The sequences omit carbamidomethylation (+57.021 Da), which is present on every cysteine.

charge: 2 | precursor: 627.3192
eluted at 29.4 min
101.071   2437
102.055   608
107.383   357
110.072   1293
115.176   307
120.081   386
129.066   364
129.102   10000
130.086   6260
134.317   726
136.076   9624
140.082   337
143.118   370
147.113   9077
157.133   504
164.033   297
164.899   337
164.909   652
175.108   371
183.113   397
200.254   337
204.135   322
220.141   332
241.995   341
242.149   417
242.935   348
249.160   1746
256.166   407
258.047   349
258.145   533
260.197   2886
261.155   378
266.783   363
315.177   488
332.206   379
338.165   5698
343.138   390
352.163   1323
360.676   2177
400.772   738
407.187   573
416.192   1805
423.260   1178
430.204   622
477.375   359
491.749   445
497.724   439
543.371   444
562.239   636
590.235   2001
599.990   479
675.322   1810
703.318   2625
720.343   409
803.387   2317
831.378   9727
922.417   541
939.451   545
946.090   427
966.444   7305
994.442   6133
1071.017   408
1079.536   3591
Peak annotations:
ion	m/z
y1 +K	147.113
y2 +I	260.197
y3 +Y	423.260
b3 +TGR	315.177
b4 +D	430.204
b5 +C	590.235
b6 +I	703.318
b6++	352.163
b7 +Q	831.378
b7++	416.192
b8 +Y	994.442
b8++	497.724
y1-H2O	129.102
y1-NH3	130.086
b7-H2O++	407.187
a5	562.239
a6	675.322
a7	803.387
a8	966.444
internal IQ	242.149
immonium Q	101.071
immonium Y	136.076
Match: TGRDCIQYIK
Assignment confidence: very strong, 99%
Other candidates: none
Elemental formula: C53H88N16O17S; Mass error: +0.4 ppm; Explained intensity: 73%; Bonds covered: 7 of 9; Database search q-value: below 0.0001; Protein: Structural maintenance of chromosomes protein 1A (Smc1a, Q9CU62); Neutral mass: 1252.624 Da; Residues whose order the peaks leave open: T1-R3

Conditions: This sample is of Mus musculus origin. The sample: fraction: SAX fraction pH 11. Proteolytic enzyme: trypsin. Note that fragmentation was by HCD.